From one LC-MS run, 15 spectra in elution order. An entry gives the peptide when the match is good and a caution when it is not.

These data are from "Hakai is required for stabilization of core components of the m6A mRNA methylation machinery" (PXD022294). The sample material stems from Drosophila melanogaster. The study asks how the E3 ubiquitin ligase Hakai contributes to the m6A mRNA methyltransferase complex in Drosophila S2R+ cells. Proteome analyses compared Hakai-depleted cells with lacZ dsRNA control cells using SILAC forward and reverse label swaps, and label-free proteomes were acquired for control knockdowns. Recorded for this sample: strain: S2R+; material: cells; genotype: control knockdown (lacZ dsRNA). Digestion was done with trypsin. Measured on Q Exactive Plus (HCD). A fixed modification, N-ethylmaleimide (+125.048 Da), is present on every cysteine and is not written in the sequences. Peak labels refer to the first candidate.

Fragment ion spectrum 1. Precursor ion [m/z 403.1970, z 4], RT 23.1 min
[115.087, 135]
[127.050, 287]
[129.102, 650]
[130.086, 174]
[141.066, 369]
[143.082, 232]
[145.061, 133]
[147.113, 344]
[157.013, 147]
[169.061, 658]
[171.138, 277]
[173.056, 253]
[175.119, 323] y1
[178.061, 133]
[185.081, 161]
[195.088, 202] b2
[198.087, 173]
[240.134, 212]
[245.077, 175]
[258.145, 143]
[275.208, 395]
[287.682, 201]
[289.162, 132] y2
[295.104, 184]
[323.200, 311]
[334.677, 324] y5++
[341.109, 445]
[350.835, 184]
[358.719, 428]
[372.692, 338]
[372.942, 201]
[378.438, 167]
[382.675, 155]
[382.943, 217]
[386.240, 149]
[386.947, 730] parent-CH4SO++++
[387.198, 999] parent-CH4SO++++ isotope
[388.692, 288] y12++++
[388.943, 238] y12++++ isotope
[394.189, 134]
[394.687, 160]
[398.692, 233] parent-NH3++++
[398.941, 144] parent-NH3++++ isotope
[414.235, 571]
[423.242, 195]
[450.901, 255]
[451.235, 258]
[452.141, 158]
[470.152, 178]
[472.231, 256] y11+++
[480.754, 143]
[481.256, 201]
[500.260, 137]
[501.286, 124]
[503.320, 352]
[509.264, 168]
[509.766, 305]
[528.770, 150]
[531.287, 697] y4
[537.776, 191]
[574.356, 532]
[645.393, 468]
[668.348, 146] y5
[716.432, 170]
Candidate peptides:
1. GHRENSM(+15.99)IHELNR isolated at M+1 (40%)
2. other (60%)

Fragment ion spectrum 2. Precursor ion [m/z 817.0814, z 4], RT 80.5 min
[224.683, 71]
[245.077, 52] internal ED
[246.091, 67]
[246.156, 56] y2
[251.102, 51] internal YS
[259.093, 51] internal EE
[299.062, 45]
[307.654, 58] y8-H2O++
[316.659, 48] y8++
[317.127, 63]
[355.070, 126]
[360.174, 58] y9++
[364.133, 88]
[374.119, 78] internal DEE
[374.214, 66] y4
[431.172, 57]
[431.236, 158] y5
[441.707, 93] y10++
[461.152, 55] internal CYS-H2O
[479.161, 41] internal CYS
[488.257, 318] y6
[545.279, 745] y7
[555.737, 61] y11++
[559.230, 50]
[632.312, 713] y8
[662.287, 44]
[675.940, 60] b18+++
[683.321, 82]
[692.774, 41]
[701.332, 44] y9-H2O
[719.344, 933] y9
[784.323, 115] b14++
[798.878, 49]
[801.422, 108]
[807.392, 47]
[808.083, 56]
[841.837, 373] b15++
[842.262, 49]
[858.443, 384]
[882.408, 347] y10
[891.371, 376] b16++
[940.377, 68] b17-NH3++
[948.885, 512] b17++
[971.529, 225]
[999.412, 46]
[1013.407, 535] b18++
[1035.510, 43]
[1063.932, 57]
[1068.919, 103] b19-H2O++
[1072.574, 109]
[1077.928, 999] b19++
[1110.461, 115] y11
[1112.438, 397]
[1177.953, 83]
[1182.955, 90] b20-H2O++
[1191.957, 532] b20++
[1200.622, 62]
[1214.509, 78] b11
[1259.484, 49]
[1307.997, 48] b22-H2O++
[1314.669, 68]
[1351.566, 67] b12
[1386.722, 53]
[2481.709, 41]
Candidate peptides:
1. RYYGSGGEQSEHSEDVDEECYSSGGGGAAR isolated at M+1 (99%)
Modifications: only the fixed ones

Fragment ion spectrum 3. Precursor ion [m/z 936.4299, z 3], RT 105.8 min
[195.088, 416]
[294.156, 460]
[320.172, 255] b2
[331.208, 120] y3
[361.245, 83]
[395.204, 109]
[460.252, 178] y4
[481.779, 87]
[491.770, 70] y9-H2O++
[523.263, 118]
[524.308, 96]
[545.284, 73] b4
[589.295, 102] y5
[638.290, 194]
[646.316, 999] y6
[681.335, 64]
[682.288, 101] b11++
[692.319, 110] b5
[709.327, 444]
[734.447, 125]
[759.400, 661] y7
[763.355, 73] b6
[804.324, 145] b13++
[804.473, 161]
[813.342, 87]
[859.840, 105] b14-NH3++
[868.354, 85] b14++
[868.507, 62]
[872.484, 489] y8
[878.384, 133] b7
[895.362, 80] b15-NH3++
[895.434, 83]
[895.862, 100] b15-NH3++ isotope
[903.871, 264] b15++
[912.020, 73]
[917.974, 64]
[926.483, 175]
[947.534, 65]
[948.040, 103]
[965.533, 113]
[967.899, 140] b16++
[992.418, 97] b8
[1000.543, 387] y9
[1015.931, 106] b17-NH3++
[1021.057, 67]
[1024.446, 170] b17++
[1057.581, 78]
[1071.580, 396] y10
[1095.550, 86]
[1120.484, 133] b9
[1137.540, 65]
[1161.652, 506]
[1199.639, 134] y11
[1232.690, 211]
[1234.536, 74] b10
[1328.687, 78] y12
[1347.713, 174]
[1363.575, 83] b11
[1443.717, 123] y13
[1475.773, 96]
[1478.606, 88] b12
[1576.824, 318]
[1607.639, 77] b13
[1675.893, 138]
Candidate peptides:
1. RYPQM(+15.99)ADNQNEDEQAQLLGEEGVR isolated at M+1 (99%)
Modifications: oxidation on M5

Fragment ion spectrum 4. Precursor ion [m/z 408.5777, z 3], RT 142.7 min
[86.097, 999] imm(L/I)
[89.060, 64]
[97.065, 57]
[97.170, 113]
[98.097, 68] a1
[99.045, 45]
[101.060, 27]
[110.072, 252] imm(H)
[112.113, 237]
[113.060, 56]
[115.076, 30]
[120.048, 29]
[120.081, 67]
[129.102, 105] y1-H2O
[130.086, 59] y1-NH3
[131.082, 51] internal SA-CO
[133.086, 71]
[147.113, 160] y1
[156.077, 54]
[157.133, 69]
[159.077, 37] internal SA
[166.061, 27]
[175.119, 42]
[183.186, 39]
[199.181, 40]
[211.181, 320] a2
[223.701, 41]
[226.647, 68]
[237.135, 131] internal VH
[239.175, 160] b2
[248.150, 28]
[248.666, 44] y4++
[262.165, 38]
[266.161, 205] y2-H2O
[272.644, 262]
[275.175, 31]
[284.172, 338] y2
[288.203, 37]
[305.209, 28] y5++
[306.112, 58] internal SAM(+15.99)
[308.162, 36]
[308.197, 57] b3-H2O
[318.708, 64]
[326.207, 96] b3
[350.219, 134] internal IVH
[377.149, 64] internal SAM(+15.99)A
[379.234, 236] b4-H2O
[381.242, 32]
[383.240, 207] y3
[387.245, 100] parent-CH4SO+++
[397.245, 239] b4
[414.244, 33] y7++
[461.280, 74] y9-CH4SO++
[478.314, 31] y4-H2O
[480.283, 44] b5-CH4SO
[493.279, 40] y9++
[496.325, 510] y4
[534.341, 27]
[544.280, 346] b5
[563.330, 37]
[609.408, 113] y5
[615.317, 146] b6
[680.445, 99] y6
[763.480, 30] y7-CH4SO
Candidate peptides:
1. (+26.02)-VLSAM(+15.99)AIIVHK (90%)
Modifications: an acetaldehyde adduct on the N-terminus and oxidation on M5

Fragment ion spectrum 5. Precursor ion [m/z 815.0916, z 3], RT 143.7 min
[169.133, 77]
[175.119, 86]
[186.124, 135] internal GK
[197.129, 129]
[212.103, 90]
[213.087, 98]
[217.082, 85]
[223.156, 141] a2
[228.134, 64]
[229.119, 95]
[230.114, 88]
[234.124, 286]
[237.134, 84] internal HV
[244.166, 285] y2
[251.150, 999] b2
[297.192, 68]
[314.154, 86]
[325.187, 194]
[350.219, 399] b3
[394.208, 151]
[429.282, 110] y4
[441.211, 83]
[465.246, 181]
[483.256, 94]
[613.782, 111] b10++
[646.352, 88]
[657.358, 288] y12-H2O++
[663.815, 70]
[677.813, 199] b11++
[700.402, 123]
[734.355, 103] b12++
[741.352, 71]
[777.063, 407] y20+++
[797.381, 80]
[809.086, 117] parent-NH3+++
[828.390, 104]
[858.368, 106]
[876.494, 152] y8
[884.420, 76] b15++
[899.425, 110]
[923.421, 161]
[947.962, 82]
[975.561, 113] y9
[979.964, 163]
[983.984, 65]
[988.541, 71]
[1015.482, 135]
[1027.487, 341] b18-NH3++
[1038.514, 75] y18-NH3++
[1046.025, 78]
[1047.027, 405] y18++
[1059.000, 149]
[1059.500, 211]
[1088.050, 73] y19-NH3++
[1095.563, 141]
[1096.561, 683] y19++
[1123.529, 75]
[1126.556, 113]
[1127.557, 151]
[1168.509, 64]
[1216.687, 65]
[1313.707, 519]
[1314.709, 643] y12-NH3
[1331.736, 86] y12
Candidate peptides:
1. IHVNYEFAHDQLVNSFVGKPK isolated at M+1 (99%)
Modifications: none

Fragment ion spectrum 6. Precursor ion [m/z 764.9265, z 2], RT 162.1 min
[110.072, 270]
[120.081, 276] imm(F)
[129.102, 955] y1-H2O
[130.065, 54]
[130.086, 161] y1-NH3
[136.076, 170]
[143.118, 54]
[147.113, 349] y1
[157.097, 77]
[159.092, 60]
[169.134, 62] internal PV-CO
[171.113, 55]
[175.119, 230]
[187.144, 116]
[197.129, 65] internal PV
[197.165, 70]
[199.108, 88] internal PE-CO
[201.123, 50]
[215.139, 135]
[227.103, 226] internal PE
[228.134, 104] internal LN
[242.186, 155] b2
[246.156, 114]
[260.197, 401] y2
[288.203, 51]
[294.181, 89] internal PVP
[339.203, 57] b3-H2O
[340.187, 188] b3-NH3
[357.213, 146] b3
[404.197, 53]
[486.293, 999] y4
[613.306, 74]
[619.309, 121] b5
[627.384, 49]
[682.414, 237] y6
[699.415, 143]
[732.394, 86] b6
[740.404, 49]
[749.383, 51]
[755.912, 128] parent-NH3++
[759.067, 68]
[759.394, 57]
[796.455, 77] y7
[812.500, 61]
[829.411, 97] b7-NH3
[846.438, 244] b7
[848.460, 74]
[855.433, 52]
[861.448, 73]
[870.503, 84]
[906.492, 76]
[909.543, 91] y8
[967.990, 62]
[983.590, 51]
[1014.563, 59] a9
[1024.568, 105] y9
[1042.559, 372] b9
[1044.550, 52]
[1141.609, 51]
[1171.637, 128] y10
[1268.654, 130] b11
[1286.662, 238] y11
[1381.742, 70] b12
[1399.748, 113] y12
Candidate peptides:
1. KLDFDLNPVPEIK isolated at M+1 (99%)
Modifications: none

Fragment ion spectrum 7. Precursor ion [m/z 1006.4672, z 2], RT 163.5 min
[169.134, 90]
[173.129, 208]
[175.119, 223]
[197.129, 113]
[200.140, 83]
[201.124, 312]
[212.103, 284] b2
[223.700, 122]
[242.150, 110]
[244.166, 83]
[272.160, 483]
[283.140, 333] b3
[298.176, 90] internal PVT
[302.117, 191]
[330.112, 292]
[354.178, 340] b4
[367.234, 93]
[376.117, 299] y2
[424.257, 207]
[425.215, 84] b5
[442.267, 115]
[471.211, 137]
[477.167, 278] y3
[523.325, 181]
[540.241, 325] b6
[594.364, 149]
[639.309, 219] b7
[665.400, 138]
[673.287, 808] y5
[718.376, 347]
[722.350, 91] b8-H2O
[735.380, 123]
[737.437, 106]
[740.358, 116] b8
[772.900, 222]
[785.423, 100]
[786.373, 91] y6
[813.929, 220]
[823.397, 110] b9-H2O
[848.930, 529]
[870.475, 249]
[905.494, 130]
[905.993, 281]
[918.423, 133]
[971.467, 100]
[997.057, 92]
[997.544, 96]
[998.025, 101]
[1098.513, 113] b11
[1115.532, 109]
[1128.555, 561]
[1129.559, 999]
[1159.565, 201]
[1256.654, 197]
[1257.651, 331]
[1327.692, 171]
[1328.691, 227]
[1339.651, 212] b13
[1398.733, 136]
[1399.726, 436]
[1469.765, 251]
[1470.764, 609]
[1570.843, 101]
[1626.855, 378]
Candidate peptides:
1. (+26.02)-NAAAADVTTQEQLPVTCE (85%)
2. other (15%)
Modifications: an acetaldehyde adduct on the N-terminus

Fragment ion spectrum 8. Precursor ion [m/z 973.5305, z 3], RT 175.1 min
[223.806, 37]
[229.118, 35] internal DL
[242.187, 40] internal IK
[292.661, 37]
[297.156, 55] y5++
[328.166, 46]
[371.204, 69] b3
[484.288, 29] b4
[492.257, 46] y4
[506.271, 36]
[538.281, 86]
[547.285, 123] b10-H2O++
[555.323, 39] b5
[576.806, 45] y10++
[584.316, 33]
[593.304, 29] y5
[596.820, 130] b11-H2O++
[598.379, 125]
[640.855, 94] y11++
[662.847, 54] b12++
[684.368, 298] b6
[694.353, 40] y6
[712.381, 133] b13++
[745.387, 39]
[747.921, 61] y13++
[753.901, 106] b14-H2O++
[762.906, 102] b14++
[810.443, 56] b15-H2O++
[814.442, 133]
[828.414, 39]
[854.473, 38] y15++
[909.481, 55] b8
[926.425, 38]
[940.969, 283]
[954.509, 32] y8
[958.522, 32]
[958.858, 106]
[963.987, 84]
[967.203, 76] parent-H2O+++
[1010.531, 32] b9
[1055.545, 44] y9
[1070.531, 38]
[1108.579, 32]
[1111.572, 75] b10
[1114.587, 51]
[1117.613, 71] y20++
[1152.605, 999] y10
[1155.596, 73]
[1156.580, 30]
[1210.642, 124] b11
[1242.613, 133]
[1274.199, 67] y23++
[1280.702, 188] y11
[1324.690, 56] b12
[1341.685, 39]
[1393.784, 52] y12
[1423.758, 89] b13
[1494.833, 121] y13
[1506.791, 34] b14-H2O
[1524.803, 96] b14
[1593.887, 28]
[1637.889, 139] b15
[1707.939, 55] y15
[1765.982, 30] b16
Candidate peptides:
1. RVDLAEPQTTVNVTIKPTFLTTPYGR isolated at M+1 (99%)
Modifications: none

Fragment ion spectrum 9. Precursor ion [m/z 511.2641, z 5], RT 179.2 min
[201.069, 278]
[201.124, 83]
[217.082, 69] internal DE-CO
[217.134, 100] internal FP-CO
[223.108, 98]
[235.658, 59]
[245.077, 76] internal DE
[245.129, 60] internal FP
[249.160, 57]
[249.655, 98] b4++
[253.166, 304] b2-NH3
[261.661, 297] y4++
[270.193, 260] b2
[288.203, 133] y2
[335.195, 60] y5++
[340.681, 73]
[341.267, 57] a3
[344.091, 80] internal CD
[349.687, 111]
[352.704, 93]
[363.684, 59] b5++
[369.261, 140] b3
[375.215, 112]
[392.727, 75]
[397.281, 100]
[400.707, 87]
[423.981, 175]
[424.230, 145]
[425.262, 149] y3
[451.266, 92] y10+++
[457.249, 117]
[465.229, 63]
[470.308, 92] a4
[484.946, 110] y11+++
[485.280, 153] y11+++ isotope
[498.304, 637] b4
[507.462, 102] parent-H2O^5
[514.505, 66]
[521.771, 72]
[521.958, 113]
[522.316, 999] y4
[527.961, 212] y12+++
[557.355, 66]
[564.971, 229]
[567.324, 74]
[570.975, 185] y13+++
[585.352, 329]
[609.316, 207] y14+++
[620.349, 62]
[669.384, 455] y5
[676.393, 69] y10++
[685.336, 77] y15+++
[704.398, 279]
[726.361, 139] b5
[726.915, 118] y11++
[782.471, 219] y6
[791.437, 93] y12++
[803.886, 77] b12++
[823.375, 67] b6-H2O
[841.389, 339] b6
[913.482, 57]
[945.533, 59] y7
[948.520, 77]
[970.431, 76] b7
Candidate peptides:
1. LRVECDEETLRHYLFPHLR isolated at M+1 (99%)
Modifications: only the fixed ones

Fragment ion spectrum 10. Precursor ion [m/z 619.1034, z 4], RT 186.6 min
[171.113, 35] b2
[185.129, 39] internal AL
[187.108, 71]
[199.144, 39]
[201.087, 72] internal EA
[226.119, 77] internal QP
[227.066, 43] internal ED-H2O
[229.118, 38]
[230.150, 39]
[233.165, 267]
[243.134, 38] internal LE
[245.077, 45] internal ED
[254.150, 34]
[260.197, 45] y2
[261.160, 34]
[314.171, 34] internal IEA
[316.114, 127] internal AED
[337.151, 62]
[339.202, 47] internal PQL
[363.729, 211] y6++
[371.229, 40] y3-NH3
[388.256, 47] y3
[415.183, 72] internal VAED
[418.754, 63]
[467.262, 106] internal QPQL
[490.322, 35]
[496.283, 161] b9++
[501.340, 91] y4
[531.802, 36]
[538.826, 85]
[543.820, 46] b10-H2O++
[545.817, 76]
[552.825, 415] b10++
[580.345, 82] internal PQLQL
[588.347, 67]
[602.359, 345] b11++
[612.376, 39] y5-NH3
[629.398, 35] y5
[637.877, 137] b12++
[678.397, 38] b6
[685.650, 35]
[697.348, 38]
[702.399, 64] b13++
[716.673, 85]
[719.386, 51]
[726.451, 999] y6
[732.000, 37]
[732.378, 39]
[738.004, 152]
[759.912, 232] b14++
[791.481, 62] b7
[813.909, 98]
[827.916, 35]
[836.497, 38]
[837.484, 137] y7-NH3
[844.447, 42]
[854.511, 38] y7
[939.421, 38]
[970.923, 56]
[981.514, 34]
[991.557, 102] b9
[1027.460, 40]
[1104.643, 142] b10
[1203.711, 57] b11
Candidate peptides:
1. GIHKLEIEALVAEDVQPQLQLK isolated at M+2 (99%)
Modifications: none

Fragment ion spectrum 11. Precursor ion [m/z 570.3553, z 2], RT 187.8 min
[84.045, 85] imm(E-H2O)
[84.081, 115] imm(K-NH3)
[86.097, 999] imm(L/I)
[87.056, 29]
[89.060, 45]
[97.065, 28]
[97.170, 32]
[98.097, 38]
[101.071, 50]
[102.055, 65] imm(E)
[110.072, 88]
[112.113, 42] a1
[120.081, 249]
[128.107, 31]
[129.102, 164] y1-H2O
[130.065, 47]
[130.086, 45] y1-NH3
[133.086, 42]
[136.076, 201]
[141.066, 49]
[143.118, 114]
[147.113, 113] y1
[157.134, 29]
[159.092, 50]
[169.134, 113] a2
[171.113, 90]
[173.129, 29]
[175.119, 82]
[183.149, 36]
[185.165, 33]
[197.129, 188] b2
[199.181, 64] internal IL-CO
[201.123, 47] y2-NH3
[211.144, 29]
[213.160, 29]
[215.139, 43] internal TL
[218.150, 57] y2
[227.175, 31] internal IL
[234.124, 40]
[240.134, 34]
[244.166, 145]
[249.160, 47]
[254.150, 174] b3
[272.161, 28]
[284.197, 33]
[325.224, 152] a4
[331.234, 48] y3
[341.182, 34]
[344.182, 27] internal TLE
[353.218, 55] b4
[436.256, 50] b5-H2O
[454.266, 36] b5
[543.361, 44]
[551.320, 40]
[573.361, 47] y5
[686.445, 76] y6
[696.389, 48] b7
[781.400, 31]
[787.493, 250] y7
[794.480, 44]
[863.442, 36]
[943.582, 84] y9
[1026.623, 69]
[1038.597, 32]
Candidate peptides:
1. (+26.02)-IGGVTLEILAK (70%)
2. other (30%)

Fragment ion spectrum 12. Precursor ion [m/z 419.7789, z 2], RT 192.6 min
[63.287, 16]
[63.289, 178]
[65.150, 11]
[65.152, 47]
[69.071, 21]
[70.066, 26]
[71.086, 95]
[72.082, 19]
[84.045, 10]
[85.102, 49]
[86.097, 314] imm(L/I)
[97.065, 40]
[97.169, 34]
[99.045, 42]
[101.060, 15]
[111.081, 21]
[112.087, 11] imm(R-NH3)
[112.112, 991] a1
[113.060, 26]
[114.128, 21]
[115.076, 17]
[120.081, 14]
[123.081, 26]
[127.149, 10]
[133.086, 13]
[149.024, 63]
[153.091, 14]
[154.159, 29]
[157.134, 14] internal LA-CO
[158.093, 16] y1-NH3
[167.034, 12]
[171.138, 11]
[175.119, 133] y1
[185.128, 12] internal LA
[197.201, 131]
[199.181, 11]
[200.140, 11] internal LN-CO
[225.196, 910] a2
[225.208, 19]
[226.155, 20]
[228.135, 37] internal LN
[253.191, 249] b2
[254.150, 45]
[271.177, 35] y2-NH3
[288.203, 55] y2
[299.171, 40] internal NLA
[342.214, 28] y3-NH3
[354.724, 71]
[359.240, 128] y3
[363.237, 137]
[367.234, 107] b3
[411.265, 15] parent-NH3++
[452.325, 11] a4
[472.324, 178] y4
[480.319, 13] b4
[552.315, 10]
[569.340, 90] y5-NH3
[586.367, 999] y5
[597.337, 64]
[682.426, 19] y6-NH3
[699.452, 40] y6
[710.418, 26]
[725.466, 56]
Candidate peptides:
1. (+26.02)-ILNLALR (85%)
2. other (15%)
Modifications: an acetaldehyde adduct on the N-terminus

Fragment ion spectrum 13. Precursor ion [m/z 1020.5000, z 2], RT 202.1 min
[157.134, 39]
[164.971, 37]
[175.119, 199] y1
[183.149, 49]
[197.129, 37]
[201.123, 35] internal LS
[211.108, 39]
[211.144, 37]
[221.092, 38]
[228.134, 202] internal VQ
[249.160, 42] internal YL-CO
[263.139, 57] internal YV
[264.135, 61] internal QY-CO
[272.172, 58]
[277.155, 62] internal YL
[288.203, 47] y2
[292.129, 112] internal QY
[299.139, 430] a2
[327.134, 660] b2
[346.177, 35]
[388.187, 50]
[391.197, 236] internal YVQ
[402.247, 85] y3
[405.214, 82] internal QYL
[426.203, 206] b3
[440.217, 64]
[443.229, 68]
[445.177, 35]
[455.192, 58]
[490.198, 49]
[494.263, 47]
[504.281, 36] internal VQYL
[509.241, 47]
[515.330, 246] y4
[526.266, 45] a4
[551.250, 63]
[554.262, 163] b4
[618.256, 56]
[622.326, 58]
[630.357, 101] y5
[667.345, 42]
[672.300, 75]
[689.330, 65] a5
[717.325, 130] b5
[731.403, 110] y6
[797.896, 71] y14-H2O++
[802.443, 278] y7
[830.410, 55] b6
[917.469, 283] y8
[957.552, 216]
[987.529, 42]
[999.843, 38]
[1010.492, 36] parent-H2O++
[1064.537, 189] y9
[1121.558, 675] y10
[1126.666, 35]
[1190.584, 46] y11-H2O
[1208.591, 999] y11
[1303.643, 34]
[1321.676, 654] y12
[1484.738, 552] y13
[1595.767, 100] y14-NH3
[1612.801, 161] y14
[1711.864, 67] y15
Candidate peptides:
1. YYVQYLSGFDATDLNIR isolated at M+2 (99%)
Modifications: none

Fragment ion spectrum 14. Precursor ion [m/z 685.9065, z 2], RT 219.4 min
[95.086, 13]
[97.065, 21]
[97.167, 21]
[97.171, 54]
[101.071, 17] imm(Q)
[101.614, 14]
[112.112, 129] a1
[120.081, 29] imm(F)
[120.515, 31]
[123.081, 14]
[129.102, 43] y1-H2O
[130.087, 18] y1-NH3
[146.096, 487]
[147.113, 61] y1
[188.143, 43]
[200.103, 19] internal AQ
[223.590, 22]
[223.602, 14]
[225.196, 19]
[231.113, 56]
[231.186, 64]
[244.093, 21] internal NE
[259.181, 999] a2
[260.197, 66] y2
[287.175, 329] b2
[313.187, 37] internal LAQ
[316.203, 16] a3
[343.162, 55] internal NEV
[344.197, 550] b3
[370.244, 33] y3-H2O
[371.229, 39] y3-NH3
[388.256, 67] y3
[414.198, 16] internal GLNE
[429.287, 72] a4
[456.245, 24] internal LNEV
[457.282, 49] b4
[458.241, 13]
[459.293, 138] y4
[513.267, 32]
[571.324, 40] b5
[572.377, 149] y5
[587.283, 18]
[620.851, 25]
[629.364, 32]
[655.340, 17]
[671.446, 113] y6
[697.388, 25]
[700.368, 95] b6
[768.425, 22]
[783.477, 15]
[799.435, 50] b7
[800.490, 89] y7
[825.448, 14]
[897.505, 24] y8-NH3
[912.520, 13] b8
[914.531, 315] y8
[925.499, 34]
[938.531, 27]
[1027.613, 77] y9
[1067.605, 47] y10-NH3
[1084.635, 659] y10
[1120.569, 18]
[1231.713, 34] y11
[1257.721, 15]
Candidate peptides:
1. (+26.02)-IFGLNEVLAQIK (60%)
2. other (40%)

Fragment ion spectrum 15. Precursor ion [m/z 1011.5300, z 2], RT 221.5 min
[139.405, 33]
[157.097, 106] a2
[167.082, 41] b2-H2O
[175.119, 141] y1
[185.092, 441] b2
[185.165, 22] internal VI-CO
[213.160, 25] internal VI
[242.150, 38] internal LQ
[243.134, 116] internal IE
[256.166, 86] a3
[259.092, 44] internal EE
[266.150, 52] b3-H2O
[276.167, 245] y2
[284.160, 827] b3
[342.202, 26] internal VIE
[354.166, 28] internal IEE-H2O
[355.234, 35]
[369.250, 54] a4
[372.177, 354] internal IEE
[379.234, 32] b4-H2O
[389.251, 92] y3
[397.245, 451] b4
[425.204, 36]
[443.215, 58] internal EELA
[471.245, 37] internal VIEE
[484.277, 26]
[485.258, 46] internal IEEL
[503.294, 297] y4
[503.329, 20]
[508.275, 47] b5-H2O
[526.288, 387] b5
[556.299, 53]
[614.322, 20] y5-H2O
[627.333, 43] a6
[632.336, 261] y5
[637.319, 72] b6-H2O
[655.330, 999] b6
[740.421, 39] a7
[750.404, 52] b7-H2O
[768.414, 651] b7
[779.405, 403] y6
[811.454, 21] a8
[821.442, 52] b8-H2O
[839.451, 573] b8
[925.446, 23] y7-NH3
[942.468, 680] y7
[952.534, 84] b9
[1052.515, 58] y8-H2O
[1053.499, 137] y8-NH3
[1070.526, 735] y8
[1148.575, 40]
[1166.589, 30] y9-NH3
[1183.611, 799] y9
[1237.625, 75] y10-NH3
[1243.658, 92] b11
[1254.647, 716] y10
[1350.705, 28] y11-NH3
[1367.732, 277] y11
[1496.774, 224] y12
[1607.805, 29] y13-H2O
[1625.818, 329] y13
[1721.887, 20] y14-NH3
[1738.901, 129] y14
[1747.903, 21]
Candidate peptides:
1. (+42.01)-AAVIEELALQYFENLTR (85%)
2. other (15%)
Modifications: acetylation on the N-terminus